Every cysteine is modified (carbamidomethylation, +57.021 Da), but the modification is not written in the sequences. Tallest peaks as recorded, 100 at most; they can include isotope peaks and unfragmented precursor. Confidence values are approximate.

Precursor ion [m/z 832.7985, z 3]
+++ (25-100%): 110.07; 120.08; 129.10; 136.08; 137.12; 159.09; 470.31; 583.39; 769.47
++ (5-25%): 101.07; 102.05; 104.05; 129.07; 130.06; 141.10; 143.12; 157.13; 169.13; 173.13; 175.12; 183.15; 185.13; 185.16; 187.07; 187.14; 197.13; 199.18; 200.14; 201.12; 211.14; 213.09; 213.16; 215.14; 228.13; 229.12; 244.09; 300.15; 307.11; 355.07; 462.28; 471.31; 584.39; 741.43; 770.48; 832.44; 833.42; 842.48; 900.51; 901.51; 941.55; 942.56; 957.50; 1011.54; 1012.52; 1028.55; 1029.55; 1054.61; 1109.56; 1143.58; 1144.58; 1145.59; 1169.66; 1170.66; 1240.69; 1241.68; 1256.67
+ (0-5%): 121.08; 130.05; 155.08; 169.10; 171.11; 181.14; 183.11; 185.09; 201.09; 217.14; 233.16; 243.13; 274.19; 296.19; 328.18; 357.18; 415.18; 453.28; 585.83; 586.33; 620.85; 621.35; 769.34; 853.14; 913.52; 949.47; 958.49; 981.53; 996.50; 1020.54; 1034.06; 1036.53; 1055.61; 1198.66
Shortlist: {"AIRTLWTVLDAIDQMWLPVVR": 0.99}
PTMs: none
Formula: C116H186N30O29S
Explained intensity: 43%
Cleavages seen: 13 of 20
From protein: Phosphoglycerate mutase 1 (PGAM1, P18669)
Protein positions: 63-83
Protein's organism: Homo sapiens
Neutral mass: 2495.374 Da
Order not shown by the fragments: A1-I2, R3-W6, L9-D10, D13-Q14, P18-V19
Fragment annotation:
* 470.31 = y(4)
* 769.47 = y(6)
* 583.39 = y(5)
* 159.09 = imm. W
* 1143.58 = y(9)
* 101.07 = imm. Q
* 175.12 = y(1)
* 770.48 = y(6) isotope
* 900.51 = y(7)
* 941.55 = b(8)
* 1240.69 = b(11)
* 471.31 = y(4) isotope
* 1169.66 = b(10)
* 104.05 = imm. M
* 157.13 = a(2)
* 842.48 = b(7)
* 1144.58 = y(9) isotope
* 741.43 = b(6)
* 185.13 = b(2)
* 1011.54 = y(8)-NH3
* 300.15 = internal-LDA
* 584.39 = y(5) isotope
* 1256.67 = y(10)
* 462.28 = b(8)-H2O 2+
* 1170.66 = b(10) isotope
* 1145.59 = y(9) 2nd isotope
* 957.50 = b(16) 2+
* 901.51 = y(7) isotope
* 296.19 = internal-PVV
* 620.85 = b(11) 2+
* 328.18 = internal-VLD
* 621.35 = b(11) 2+ isotope
* 415.18 = internal-DAID
* 453.28 = y(4)-NH3
* 274.19 = y(2)
* 357.18 = internal-IDQ

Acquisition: The sample was sourced from Homo sapiens. Digestion of the proteins employed trypsin. Fragmentation type: HCD.